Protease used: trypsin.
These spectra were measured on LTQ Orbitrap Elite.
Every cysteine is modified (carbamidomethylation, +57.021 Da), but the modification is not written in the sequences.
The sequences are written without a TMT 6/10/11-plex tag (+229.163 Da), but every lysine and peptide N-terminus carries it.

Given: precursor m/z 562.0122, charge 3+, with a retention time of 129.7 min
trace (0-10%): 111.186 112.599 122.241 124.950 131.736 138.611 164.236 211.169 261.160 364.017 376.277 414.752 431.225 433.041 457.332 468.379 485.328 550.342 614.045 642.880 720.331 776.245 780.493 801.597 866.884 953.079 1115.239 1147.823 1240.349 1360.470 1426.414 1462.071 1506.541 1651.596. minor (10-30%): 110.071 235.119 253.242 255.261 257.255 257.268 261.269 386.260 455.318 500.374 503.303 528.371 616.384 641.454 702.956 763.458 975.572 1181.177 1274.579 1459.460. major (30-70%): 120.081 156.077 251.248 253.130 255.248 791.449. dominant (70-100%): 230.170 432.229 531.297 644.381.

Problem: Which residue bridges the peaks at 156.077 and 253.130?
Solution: The gap comes to 97.053. The residue that fits is proline (P), residue mass 97.053.

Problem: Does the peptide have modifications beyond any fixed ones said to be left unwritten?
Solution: No, none.

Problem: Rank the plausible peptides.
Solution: SDVLFLAVKPH
Confidence: 99%
Not ruled out: -

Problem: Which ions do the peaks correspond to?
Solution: imm(H) 110.07, imm(F) 120.08, y(1) 156.08, cleaved tag 230.17, y(2)-H2O 235.12, y(2) 253.13, int(LF) 261.16, b(2) 432.23, int(KP) 455.32, int(VK) 457.33, a(3) 503.30, int(AVK) 528.37, b(3) 531.30, a(4) 616.38, int(LAVK) 641.45, b(4) 644.38, a(5) 763.46, y(5) 780.49, b(5) 791.45, b(7) 975.57

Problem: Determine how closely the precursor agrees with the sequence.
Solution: theoretical_mz=562.0115; error=+1.3 ppm.

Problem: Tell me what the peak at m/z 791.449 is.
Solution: For m/z 791.449, the assignment is b(5): the first 5 residues (SDVLF), charge 1+.

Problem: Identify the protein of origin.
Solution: Pyrroline-5-carboxylate reductase (A0A3Q2DE64), residues 63 to 73 (other genes whose proteins hold it: 1).

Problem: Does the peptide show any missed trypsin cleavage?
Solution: Count: 0.